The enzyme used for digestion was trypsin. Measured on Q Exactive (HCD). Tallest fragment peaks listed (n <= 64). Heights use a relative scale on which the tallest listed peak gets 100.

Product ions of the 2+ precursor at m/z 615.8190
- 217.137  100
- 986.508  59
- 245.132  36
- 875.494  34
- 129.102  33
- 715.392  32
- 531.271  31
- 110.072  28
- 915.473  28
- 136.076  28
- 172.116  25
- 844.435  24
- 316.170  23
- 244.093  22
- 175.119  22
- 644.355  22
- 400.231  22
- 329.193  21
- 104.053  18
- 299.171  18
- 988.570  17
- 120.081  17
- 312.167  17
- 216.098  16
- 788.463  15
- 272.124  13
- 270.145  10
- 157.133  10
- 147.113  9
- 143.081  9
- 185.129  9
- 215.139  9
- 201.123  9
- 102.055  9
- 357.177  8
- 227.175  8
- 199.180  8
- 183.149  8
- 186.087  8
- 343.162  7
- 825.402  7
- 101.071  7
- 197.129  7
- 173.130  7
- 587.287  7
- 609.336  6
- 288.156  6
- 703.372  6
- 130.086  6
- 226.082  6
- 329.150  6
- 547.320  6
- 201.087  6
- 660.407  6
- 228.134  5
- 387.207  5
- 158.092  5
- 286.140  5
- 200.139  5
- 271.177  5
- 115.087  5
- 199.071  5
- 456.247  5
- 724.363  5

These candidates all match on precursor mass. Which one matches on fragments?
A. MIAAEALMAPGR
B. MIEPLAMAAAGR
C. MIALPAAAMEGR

Select A (MIAAEALMAPGR). Matched b and y ions: 13 for A, 3 for B and 5 for C.

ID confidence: 99%
Identified fragments: 102.055 [E immonium], 104.053 [M immonium], 115.087 [int AA-28], 143.081 [int AA], 157.133 [int IA-28], 158.092 [y1-17], 175.119 [y1], 185.129 [int IA], 201.087 [int AE], 217.137 [a2], 245.132 [b2], 272.124 [int AAE], 312.167 [y3-17], 316.170 [b3], 329.193 [y3], 343.162 [int AAEA], 387.207 [b4], 400.231 [y4], 531.271 [y5], 587.287 [b6], 644.355 [y6], 715.392 [y7], 844.435 [y8], 915.473 [y9], 986.508 [y10]